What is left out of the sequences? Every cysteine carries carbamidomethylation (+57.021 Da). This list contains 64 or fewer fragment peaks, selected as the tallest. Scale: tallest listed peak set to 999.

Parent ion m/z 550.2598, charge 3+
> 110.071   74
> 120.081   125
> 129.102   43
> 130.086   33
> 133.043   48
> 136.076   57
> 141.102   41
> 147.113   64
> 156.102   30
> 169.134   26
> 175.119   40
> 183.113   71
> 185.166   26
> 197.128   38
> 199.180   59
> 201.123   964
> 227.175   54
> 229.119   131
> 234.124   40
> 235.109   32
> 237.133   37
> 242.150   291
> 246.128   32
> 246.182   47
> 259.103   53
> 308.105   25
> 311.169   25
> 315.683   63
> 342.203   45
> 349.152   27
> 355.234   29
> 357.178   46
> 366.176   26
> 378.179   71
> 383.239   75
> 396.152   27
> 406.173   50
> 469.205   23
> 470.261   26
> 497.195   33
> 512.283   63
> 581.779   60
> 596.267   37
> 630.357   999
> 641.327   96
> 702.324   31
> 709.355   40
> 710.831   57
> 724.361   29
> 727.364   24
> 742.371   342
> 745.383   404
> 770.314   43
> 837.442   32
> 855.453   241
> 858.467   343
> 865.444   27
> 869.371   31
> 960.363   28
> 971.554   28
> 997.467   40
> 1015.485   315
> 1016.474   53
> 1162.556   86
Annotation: immonium H (110.07), immonium F (120.08), y1-18 (129.10), y1-17 (130.09), immonium C(cam) (133.04), y1 (147.11), a2 (201.12), b2 (229.12), internal-HV (237.13), y2 (246.18), internal-GSN (259.10), internal-FC (308.11), internal-SNF (349.15), internal-EHV (366.18), y3 (383.24), internal-EEH (396.15), internal-GSNF (406.17), b5-18 (469.21), y4 (512.28), y9^2 (581.78), y5 (641.33), y12-17^2 (702.32), y12^2 (710.83), y6-18 (724.36), y6 (742.37), y7-18 (837.44), y7 (855.45), y8-18 (997.47), y8 (1015.49), y9 (1162.56)
Best candidate: DLGSNFCLTEEHVK (confidence 99%)
PTMs: only the fixed ones; Molecular formula: C70H109N19O25S; Calculated mass: 1647.7563 Da; Error: +0.8 ppm; Cleavages seen: 10 of 13; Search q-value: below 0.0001; Protein's organism: Toxoplasma gondii; Order not shown by the fragments: D1-L2, G3-N5
Apparently also in the isolation window: GAILDPASLSR [z=2] - y1 (175.12), b3 (242.15), b4 (355.23), b5 (470.26), y6 (630.36), y7 (745.38), y8 (858.47), y9 (971.55)

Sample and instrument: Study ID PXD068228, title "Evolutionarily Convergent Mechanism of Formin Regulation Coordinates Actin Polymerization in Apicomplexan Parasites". The biological material was derived from Toxoplasma gondii ME49. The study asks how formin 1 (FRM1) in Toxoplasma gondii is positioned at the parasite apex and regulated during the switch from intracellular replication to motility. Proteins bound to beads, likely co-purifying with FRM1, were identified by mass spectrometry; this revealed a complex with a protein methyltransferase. Recorded for this sample: strain: ME49; extract: in-gel tryptic digest. The proteins had been digested by trypsin. Mass spectrometer: Orbitrap Eclipse.